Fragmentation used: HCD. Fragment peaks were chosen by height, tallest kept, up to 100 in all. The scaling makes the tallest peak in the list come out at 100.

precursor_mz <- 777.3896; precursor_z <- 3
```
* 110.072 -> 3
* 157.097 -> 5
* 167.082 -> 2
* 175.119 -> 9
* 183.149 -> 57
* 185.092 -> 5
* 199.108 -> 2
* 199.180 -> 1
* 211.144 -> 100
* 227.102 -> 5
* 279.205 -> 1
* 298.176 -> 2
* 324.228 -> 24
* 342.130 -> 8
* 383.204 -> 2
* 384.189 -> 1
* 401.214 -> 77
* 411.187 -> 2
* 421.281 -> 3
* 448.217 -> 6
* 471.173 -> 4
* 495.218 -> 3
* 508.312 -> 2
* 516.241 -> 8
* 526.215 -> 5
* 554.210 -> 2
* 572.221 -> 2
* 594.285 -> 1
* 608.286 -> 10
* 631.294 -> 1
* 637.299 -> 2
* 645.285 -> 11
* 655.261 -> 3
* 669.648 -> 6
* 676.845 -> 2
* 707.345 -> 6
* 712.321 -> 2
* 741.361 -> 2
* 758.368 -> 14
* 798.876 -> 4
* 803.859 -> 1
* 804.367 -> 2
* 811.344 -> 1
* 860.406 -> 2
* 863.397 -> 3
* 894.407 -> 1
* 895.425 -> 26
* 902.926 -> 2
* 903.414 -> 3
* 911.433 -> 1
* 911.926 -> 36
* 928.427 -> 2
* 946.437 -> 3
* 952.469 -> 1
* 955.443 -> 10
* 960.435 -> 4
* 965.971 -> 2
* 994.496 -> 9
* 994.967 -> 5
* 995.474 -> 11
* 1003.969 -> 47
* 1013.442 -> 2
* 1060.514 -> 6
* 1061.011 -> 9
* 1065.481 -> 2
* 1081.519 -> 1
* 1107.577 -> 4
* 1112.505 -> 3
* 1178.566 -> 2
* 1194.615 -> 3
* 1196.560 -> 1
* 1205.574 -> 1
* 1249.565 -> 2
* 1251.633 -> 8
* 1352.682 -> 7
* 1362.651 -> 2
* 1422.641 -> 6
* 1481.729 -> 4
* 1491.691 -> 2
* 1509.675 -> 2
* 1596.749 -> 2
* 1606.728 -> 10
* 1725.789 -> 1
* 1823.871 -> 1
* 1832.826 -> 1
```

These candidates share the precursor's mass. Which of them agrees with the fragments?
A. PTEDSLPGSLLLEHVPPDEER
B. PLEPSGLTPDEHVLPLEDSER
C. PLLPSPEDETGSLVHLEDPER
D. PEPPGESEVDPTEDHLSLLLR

(C)
Matched b and y fragment ions: 4 for A, 5 for B, 27 for C and 2 for D.

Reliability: confident
Peak annotations:
* 175.119 = y1
* 401.214 = y3
* 516.241 = y4
* 645.285 = y5
* 758.368 = y6
* 895.425 = y7
* 448.217 = y7^2
* 994.496 = y8
* 1107.577 = y9
* 1194.615 = y10
* 1251.633 = y11
* 1352.682 = y12
* 676.845 = y12^2
* 1481.729 = y13
* 741.361 = y13^2
* 1596.749 = y14
* 798.876 = y14^2
* 1725.789 = y15
* 863.397 = y15^2
* 911.926 = y16^2
* 955.443 = y17^2
* 1003.969 = y18^2
* 669.648 = y18^3
* 1060.514 = y19^2
* 707.345 = y19^3
* 211.144 = b2
* 324.228 = b3
* 421.281 = b4
* 508.312 = b5
* 383.204 = y3-H2O
* 384.189 = y3-NH3
* 902.926 = y16-H2O^2
* 903.414 = y16-NH3^2
* 946.437 = y17-H2O^2
* 994.967 = y18-H2O^2
* 1205.574 = b12-H2O
* 183.149 = a2
* 157.097 = int(PS-CO)
* 167.082 = int(PS-H2O)
* 185.092 = int(PS)
* 199.108 = int(PE-CO)
* 227.102 = int(PE)
* 298.176 = int(LPS)
* 342.130 = int(PED)
* 411.187 = int(PSPE)
* 471.173 = int(PEDE)
* 495.218 = int(HLED)
* 526.215 = int(PSPED)
* 572.221 = int(PEDET)
* 655.261 = int(PSPEDE)
* 110.072 = imm(H)
* 995.474 = y18-H2O^2 isotope
* 1061.011 = y19^2 isotope